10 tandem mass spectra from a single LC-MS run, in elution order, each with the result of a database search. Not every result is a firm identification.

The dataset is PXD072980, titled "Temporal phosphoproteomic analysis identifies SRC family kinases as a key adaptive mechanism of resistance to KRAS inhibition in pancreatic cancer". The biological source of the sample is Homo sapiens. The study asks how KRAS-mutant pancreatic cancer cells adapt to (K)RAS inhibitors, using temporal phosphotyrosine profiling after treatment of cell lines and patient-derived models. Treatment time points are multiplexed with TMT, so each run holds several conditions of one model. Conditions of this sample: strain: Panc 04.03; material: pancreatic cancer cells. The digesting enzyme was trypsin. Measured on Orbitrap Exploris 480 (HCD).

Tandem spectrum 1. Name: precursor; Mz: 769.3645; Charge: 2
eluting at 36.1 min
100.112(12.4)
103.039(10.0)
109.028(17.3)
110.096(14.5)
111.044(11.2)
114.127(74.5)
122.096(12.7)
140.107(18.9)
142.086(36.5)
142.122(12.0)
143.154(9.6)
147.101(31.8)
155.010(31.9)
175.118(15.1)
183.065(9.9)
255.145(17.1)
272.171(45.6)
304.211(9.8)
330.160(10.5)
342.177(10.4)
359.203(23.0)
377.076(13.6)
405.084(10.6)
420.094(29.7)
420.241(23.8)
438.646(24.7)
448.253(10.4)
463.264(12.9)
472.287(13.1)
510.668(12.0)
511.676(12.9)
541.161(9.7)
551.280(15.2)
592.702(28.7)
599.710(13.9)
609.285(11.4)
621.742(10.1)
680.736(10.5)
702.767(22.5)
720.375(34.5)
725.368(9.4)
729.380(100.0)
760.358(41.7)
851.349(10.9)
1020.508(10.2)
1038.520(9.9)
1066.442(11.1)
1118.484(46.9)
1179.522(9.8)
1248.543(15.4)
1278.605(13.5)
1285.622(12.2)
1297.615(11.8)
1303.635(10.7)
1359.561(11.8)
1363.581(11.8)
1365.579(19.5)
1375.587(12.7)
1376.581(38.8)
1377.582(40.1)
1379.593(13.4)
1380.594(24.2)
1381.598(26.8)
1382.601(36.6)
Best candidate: (tmtpro)-DSTY(ph)SQLSPR
Confidence: very high, 98%
Modifications: a TMTpro tag on the N-terminus and phosphorylation on Y4; Formula: C56[13C]7H102N15[15N]2O25P; Share of listed intensity explained: 24%; Measured neutral mass: 1536.714 Da; Stretches of unproven order: S2-Y4, S5-Q6
Peak labels: 175.118 y1; 255.145 y2-NH3; 272.171 y2; 342.177 y3-NH3; 359.203 y3; 420.241 b1; 472.287 y4; 720.375 p-H3PO4²⁺; 760.358 p-H2O²⁺; 851.349 b4; 1066.442 b6; 1118.484 y9; 1179.522 b7; 1248.543 b8-H2O

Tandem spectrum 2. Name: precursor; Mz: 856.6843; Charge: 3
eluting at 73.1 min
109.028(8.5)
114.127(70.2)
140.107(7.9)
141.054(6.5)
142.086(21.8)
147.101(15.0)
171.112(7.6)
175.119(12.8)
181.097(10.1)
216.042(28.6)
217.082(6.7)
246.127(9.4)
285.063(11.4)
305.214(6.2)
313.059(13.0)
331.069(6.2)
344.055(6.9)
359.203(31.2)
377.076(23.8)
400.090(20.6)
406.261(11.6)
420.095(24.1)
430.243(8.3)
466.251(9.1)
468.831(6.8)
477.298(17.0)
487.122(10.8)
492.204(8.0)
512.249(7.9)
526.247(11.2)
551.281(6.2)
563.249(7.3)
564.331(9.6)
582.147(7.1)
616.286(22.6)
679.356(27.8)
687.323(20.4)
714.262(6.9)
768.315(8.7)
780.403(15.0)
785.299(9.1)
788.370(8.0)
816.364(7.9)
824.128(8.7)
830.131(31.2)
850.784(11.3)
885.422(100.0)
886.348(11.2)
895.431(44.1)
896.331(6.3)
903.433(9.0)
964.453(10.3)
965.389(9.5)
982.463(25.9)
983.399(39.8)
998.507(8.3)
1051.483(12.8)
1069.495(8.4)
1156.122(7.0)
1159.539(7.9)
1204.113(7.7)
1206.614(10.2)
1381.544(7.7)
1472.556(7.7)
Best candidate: (tmtpro)-TASDTDSSY(ph)C(cam)IPTAGMS(ph)PSR
Confidence: high, 95%
Alternative assignments: (tmtpro)-TASDTDSS(ph)YC(cam)IPTAGMS(ph)PSR, very low, 5%
Too few site-determining ions to place the modification firmly.
Modifications: a TMTpro tag on the N-terminus, phosphorylation on Y9, carbamidomethylation on C10 and phosphorylation on S17; Formula: C92[13C]7H161N25[15N]2O44P2S2; Share of listed intensity explained: 55%; Measured neutral mass: 2567.031 Da; Stretches of unproven order: Y9-C10, G15-S17, P18-S19
Peak labels, taking the likeliest candidate: 175.119 y1; 216.042 imm. Y(ph); 217.082 internal DT; 305.214 intact tag; 313.059 internal SY(ph)-H2O; 331.069 internal SY(ph); 359.203 y3; 406.261 b1; 477.298 b2; 492.204 y9²⁺; 564.331 b3; 616.286 y6-H3PO4; 679.356 b4; 687.323 y7-H3PO4; 714.262 y6; 780.403 b5; 785.299 y7; 788.370 y8-H3PO4; 885.422 y9-H3PO4; 886.348 y8; 895.431 b6; 964.453 b7-H2O; 965.389 y9-H2O; 982.463 b7; 983.399 y9; 998.507 y10-H3PO4; 1051.483 b8-H2O; 1069.495 b8; 1472.556 b10

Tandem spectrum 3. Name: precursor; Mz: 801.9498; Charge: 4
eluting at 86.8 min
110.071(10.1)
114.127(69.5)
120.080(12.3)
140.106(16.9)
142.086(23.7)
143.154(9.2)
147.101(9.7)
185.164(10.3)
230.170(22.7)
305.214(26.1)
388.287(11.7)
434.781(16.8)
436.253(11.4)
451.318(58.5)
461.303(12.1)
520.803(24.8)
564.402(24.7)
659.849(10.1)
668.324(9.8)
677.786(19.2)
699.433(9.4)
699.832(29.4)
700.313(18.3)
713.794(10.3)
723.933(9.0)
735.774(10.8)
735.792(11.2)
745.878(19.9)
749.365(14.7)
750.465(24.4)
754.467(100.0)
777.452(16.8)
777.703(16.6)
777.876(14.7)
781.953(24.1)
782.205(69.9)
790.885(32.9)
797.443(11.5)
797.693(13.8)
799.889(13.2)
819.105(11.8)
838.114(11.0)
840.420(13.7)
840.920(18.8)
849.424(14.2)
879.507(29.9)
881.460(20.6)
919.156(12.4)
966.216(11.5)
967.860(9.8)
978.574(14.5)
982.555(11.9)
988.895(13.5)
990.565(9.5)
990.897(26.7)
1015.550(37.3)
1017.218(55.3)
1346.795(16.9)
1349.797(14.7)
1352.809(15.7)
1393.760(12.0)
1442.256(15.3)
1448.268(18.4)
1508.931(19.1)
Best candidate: (tmtpro)-MK(tmtpro)GDY(ph)DVTVPK(tmtpro)VEGEIK(tmtpro)
Confidence: very high, 99%
Modifications: a TMTpro tag on the N-terminus, a TMTpro tag on K2, phosphorylation on Y5, a TMTpro tag on K11 and a TMTpro tag on K17; Formula: C116[13C]28H239N24[15N]8O43PS; Share of listed intensity explained: 42%; Measured neutral mass: 3203.770 Da; Stretches of unproven order: G3-D4, Y5-D6, P10-K11
Peak labels: 305.214 intact tag; 434.781 b2²⁺; 436.253 b1; 451.318 y1; 520.803 b4²⁺; 564.402 y2; 699.832 b6²⁺; 749.365 b7²⁺; 750.465 y4; 754.467 y8²⁺; 777.452 p-H3PO4⁴⁺; 777.703 p-H3PO4⁴⁺+i; 790.885 b8-H2O²⁺; 797.443 p-H2O⁴⁺; 797.693 p-NH3⁴⁺; 799.889 b8²⁺; 819.105 b13³⁺; 838.114 b14³⁺; 840.420 b9-H2O²⁺; 840.920 b9-H2O²⁺+i; 849.424 b9²⁺; 879.507 y5; 978.574 y6

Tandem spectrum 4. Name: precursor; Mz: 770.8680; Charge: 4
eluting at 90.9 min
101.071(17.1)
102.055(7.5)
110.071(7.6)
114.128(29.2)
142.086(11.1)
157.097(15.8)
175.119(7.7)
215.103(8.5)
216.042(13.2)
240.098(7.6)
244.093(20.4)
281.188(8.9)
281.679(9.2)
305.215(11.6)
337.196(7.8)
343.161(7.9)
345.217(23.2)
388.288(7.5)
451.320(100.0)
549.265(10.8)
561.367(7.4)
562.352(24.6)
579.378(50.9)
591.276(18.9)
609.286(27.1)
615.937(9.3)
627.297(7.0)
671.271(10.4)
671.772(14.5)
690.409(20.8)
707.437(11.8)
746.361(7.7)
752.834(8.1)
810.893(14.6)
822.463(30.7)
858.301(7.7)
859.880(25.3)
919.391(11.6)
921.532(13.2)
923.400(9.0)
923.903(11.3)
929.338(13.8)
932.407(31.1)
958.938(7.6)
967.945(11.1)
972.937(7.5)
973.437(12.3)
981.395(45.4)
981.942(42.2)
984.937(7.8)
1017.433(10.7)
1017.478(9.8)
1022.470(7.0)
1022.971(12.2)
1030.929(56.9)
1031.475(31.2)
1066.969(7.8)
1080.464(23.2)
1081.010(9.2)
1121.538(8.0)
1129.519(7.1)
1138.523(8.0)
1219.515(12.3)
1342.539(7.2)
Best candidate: (tmtpro)-SS(ph)GSGSSVADERVDY(ph)VVVDQQK(tmtpro)
Confidence: very low, 25%
Alternative assignments: (tmtpro)-S(ph)SGSGSSVADERVDY(ph)VVVDQQK(tmtpro), very low, 20%; (tmtpro)-SSGS(ph)GSSVADERVDY(ph)VVVDQQK(tmtpro), very low, 20%; (tmtpro)-SSGSGS(ph)SVADERVDY(ph)VVVDQQK(tmtpro), very low, 15%
Too few site-determining ions to place the modification firmly.
Measured neutral mass: 3079.443 Da
Peak labels, taking the likeliest candidate: 101.071 imm. Q; 102.055 imm. E; 215.103 internal VD; 216.042 imm. Y(ph); 244.093 internal DQ; 281.679 y2-NH3²⁺; 305.215 intact tag; 343.161 internal VDQ; 451.320 y1; 561.367 y2-H2O; 562.352 y2-NH3; 579.378 y2; 690.409 y3-NH3; 707.437 y3; 752.834 b12²⁺; 810.893 b14-H3PO4²⁺; 822.463 y4; 859.880 b14²⁺; 921.532 y5; 932.407 b15-H3PO4²⁺; 981.395 b15²⁺; 981.942 b16-H3PO4²⁺; 1030.929 b16²⁺; 1031.475 b17-H3PO4²⁺; 1080.464 b17²⁺; 1081.010 b18-H3PO4²⁺; 1121.538 b10-H3PO4; 1138.523 b19-H3PO4²⁺; 1219.515 b10

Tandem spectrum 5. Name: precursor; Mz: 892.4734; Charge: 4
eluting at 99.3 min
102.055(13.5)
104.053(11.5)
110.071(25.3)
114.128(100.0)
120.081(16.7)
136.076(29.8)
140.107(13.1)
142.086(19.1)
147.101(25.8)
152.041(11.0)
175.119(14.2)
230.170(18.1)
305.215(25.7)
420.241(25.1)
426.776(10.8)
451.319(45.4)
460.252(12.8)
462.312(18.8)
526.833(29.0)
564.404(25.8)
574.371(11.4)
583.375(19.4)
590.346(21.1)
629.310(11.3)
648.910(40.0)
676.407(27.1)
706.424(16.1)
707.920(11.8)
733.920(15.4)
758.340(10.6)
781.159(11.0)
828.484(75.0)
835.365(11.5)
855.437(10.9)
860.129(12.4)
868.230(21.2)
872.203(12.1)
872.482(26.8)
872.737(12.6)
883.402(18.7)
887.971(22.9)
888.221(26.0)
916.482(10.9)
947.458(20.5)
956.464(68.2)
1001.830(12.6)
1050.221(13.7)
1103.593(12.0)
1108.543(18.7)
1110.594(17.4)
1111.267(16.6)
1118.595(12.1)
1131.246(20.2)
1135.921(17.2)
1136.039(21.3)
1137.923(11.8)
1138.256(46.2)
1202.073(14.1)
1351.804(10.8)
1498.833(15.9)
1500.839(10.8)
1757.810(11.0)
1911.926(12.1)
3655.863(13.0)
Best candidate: (tmtpro)-DK(tmtpro)VTIADDY(ph)SDPFDAK(tmtpro)NDLK(tmtpro)
Confidence: very high, 99%
Modifications: a TMTpro tag on the N-terminus, a TMTpro tag on K2, phosphorylation on Y9, a TMTpro tag on K16 and a TMTpro tag on K20; Formula: C131[13C]28H253N28[15N]8O52P; Share of listed intensity explained: 47%; Measured neutral mass: 3565.864 Da; Stretches of unproven order: V3-T4, A6-D7, S10-D11, P12-F13, A15-D18
Peak labels: 120.081 imm. F; 136.076 imm. Y; 305.215 intact tag; 420.241 b1; 426.776 b2²⁺; 451.319 y1; 526.833 b4²⁺; 564.404 y2; 574.371 b5-H2O²⁺; 583.375 b5²⁺; 648.910 y6²⁺; 676.407 b7²⁺; 706.424 y7²⁺; 733.920 b8²⁺; 828.484 y9²⁺; 855.437 b9²⁺; 887.971 p-H2O⁴⁺; 888.221 p-NH3⁴⁺; 947.458 b11-H2O²⁺; 956.464 b11²⁺; 1001.830 b18³⁺; 1108.543 y13²⁺; 1136.039 b14²⁺; 1351.804 b7; 1911.926 b11

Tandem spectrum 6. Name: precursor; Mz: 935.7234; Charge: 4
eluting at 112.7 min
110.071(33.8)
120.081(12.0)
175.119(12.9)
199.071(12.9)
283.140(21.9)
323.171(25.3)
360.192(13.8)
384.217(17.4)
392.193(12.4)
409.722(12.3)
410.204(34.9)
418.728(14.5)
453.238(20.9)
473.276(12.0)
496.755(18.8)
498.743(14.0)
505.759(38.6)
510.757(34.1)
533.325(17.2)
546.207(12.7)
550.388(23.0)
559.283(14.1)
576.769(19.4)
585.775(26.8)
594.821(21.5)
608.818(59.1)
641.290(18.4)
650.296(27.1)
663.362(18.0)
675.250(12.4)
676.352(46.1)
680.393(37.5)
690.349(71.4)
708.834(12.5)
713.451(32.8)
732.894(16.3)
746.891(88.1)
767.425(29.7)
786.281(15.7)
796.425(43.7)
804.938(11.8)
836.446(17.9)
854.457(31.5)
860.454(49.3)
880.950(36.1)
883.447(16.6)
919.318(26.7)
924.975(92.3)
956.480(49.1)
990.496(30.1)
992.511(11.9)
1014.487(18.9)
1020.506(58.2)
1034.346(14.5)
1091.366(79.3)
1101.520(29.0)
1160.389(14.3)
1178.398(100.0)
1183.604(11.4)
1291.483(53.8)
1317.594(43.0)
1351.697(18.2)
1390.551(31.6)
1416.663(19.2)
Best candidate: (tmtpro)-VSGDYGHPVYIVQEMPPQSPANIY(ph)YK(tmtpro)V
Confidence: moderate, 75%
Alternative assignments: (tmtpro)-VSGDYGHPVYIVQEMPPQSPANIYY(ph)K(tmtpro)V, very low, 20%
Too few site-determining ions to place the modification firmly.
Measured neutral mass: 3738.864 Da
Peak labels, taking the likeliest candidate: 110.071 imm. H; 283.140 internal PAN; 323.171 internal PPQ; 360.192 internal PVY; 410.204 internal PPQS; 473.276 internal PVYI; 510.757 b7²⁺; 550.388 y2; 559.283 b8²⁺; 608.818 b9²⁺; 663.362 b4; 676.352 y8²⁺; 690.349 b10²⁺; 713.451 y3; 746.891 b11²⁺; 796.425 b12²⁺; 860.454 b13²⁺; 880.950 y12²⁺; 883.447 b6; 924.975 b14²⁺; 956.480 y4; 990.496 b15²⁺; 992.511 a7; 1020.506 b7; 1183.604 y6; 1351.697 y8

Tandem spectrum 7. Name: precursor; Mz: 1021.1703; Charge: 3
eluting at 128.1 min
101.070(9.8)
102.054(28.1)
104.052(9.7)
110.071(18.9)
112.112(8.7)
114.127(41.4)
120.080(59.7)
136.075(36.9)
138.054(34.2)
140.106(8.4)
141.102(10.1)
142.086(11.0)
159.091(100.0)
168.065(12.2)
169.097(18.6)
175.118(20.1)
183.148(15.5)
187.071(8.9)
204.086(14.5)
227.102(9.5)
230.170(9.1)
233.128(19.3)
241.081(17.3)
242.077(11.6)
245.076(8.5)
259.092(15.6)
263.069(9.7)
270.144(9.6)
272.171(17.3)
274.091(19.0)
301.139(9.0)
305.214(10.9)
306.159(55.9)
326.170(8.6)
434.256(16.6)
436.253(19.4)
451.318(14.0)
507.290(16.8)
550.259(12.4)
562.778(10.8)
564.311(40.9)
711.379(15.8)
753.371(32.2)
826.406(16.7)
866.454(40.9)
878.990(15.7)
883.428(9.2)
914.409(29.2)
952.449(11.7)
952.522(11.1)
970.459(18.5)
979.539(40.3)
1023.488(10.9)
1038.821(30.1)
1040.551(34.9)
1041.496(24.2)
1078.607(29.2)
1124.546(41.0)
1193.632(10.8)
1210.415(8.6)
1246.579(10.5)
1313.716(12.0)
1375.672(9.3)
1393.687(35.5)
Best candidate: (tmtpro)-EFGDLLVDNM(ox)DVPATPLSAY(ph)QIPR
Confidence: high, 90%
Modifications: a TMTpro tag on the N-terminus, oxidation on M10 and phosphorylation on Y20; Formula: C127[13C]7H211N30[15N]2O45PS; Share of listed intensity explained: 38%; Measured neutral mass: 3060.489 Da; Stretches of unproven order: F2-D4, N9-V12, P13-T15, P16-L17, S18-I22
Peak labels: 101.070 imm. Q; 102.054 imm. E; 104.052 imm. M; 120.080 imm. F; 136.075 imm. Y; 175.118 y1; 270.144 internal PAT; 272.171 y2; 305.214 intact tag; 434.256 b1; 562.778 y9²⁺; 753.371 b4; 866.454 b5; 914.409 y7; 979.539 b6; 1078.607 b7; 1124.546 y9; 1193.632 b8; 1375.672 y12-H2O; 1393.687 y12

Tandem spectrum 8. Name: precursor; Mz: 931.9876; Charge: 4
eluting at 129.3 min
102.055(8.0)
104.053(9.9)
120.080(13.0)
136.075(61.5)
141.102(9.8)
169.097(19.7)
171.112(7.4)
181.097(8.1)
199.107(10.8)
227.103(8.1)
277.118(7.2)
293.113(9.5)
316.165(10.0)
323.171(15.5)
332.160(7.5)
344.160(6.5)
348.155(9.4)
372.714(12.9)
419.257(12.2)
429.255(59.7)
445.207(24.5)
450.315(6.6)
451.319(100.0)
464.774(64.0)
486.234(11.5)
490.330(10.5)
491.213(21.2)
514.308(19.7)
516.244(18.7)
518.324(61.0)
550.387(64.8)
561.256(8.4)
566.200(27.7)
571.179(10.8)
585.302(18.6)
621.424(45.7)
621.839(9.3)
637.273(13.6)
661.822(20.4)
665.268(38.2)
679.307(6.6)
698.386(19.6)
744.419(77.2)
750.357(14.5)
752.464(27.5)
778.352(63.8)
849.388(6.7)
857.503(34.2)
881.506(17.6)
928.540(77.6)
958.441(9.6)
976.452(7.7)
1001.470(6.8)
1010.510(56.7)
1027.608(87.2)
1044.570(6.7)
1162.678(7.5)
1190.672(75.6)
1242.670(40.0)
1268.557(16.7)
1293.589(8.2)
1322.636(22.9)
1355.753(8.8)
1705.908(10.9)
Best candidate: (tmtpro)-NVPEIAVYPAFEAPPQY(ph)VLPTYEMAVK(tmtpro)
Confidence: high, 90%
Alternative assignments: (tmtpro)-NVPEIAVYPAFEAPPQYVLPTY(ph)EMAVK(tmtpro), very low, 10%
Too few site-determining ions to place the modification firmly.
Modifications: a TMTpro tag on the N-terminus, phosphorylation on Y17 and a TMTpro tag on K27; Formula: C160[13C]14H265N32[15N]4O49PS; Share of listed intensity explained: 77%; Measured neutral mass: 3723.921 Da; Stretches of unproven order: P3-E4, P9-A13, P14-V18, P20-T21
Peak labels, taking the likeliest candidate: 102.055 imm. E; 104.053 imm. M; 120.080 imm. F; 136.075 imm. Y; 141.102 internal PA-CO; 169.097 internal PA; 171.112 internal AV; 181.097 internal PT-H2O; 199.107 internal PT; 227.103 internal PE; 277.118 internal FE; 293.113 internal YE; 316.165 internal PAF; 323.171 internal PPQ; 332.160 internal YPA; 348.155 internal AFE; 419.257 b1; 445.207 internal PAFE; 451.319 y1; 490.330 a2; 491.213 internal PTYE; 516.244 internal PAFEA; 518.324 b2; 550.387 y2; 566.200 internal PPQY(ph); 621.424 y3; 621.839 y8²⁺; 665.268 internal PPQY(ph)V; 744.419 b4; 752.464 y4; 778.352 internal PPQY(ph)VL; 857.503 b5; 881.506 y5; 928.540 b6; 1010.510 y14²⁺; 1027.608 b7; 1044.570 y6; 1162.678 a8; 1190.672 b8; 1242.670 y8; 1355.753 y9; 1705.908 b13

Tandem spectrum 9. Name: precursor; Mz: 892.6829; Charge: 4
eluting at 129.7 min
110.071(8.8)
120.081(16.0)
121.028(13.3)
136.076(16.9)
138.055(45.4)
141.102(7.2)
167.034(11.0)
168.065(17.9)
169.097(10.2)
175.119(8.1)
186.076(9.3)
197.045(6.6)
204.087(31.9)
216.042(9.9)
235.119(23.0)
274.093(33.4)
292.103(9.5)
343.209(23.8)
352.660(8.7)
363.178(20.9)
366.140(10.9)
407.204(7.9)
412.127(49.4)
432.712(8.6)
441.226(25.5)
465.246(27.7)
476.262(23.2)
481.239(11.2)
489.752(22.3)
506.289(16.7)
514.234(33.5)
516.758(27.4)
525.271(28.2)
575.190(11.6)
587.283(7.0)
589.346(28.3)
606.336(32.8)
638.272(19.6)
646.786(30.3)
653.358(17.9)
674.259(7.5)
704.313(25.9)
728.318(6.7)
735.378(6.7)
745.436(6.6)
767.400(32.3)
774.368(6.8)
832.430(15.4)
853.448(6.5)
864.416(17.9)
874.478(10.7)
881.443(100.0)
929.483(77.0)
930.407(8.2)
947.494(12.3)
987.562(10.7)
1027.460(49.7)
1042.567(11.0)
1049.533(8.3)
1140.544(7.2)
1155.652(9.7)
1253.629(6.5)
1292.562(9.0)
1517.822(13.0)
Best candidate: (tmtpro)-NSFNNPAY(ph)YVLEGVPHQLLPPEPPS(ph)PAR
Confidence: very high, 98%
Modifications: a TMTpro tag on the N-terminus, phosphorylation on Y8 and phosphorylation on S25; Formula: C151[13C]7H238N38[15N]2O50P2; Share of listed intensity explained: 65%; Measured neutral mass: 3566.702 Da; Stretches of unproven order: N1-S2, P6-A7, Y9-Q17, P21-E22, P23-S25, P26-A27
Peak labels: 110.071 imm. H; 120.081 imm. F; 136.076 imm. Y; 141.102 internal PA-CO; 169.097 internal PA; 175.119 y1; 216.042 imm. Y(ph); 235.119 internal PH; 343.209 y3; 352.660 y6²⁺; 363.178 internal PHQ; 412.127 internal PAY(ph); 465.246 y9-H3PO4²⁺; 476.262 internal PHQL; 506.289 b2; 514.234 y9²⁺; 575.190 internal PAY(ph)Y; 589.346 internal PHQLL; 606.336 y6-H3PO4; 653.358 b3; 674.259 internal PAY(ph)YV; 704.313 y6; 735.378 y7-H3PO4; 767.400 b4; 832.430 y8-H3PO4; 853.448 a5; 864.416 b5-NH3; 881.443 b5; 929.483 y9-H3PO4; 930.407 y8; 1027.460 y9; 1042.567 y10-H3PO4; 1049.533 b7; 1140.544 y10; 1155.652 y11-H3PO4; 1253.629 y11; 1292.562 b8; 1517.822 y14-H3PO4

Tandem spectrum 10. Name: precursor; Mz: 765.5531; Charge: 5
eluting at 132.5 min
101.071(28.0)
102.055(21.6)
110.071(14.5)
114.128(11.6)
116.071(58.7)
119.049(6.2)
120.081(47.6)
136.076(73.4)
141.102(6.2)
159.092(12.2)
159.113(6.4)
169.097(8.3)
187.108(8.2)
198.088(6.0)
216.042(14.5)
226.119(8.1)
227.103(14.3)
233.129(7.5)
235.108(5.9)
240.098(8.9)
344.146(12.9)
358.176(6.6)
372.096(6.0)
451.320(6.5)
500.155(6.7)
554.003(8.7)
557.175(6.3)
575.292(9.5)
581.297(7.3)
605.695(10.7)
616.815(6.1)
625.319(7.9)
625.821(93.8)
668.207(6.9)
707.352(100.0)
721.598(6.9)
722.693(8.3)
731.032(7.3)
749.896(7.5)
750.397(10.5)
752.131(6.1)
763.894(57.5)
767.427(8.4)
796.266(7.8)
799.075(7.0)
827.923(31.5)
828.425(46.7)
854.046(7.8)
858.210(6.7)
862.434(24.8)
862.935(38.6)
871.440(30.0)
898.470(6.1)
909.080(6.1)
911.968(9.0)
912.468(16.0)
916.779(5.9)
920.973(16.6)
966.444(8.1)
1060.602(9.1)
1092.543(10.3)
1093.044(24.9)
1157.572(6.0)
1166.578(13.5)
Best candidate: (tmtpro)-AEERPTFDYLQSVLDDFYTATEGQY(ph)QQQP
Confidence: low, 45%
Alternative assignments: (tmtpro)-AEERPTFDYLQSVLDDFY(ph)TATEGQYQQQP, low, 40%
Too few site-determining ions to place the modification firmly.
Measured neutral mass: 3822.729 Da
Peak labels, taking the likeliest candidate: 101.071 imm. Q; 102.055 imm. E; 116.071 y1; 120.081 imm. F; 136.076 imm. Y; 159.113 internal SV-CO; 169.097 internal SV-H2O; 187.108 internal SV; 216.042 imm. Y(ph); 226.119 y2-H2O; 227.103 y2-NH3; 344.146 internal LDD; 372.096 internal QY(ph); 500.155 internal QY(ph)Q; 557.175 internal GQY(ph)Q; 616.815 b8-H2O²⁺; 625.821 b8²⁺; 707.352 b9²⁺; 763.894 b10²⁺; 827.923 b11²⁺; 828.425 b11²⁺+i; 862.434 b12-H2O²⁺; 862.935 b12-H2O²⁺+i; 871.440 b12²⁺; 911.968 b13-H2O²⁺; 912.468 b13-NH3²⁺; 920.973 b13²⁺; 1092.543 b16²⁺; 1093.044 b16²⁺+i; 1157.572 b17-NH3²⁺